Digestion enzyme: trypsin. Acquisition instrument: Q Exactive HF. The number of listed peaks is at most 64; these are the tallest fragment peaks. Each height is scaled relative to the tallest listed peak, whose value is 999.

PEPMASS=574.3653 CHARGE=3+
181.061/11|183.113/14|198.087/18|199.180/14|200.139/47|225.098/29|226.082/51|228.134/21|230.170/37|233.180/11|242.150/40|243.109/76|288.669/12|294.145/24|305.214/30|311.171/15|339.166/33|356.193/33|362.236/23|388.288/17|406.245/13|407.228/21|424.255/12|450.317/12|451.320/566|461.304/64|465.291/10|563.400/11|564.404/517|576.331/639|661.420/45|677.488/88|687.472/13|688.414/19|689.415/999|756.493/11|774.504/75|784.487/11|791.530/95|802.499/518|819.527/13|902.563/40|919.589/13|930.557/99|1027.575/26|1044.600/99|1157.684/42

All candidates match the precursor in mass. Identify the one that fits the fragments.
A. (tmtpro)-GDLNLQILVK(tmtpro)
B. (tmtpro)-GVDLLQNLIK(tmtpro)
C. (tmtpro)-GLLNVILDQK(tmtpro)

B.

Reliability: 0.99
Interpreted peaks: 451.320 = y(1) +K(tmtpro), 564.404 = y(2) +I, 677.488 = y(3) +L, 791.530 = y(4) +N, 919.589 = y(5) +Q, 362.236 = b(1) +(tmtpro)-G, 461.304 = b(2) +V, 576.331 = b(3) +D, 689.415 = b(4) +L, 802.499 = b(5) +L, 930.557 = b(6) +Q, 1044.600 = b(7) +N, 1157.684 = b(8) +L, 774.504 = y(4)-NH3, 902.563 = y(5)-NH3, 784.487 = b(5)-H2O, 1027.575 = b(7)-NH3, 661.420 = a(4), 200.139 = int(NL-CO), 228.134 = int(NL), 242.150 = int(LQ), 243.109 = int(QN), 356.193 = int(LQN), 305.214 = intact tag